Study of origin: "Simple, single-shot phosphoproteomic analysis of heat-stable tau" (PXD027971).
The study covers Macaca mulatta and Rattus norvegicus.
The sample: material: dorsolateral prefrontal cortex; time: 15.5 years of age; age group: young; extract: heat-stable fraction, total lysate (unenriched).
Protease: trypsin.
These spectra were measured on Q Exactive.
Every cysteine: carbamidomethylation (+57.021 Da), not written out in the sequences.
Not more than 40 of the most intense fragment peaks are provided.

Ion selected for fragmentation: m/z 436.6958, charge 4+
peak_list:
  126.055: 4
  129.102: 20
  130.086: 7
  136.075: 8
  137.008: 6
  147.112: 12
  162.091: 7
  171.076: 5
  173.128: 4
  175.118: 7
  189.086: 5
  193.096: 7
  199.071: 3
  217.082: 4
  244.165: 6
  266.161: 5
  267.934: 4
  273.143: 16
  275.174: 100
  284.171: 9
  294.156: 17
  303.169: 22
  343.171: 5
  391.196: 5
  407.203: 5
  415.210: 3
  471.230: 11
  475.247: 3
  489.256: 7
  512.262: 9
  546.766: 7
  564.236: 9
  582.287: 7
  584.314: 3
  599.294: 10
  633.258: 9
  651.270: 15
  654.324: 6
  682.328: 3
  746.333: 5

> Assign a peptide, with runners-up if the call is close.
#1 ESVHESIDTM(+15.99)SPMHK (0.99)

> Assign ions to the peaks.
y1 +K = 147.112; y2 +H = 284.171; y3 +M = 415.210; y4 +P = 512.262; y5 +S = 599.294; y6 +M(+15.99) = 746.333; b2 +ES = 217.082; y1-18 = 129.102; y1-17 = 130.086; y2-18 = 266.161; y6-64 = 682.328; b2-18 = 199.071; b5-18 = 564.236; b6-18 = 651.270; a2 = 189.086

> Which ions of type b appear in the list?
b2.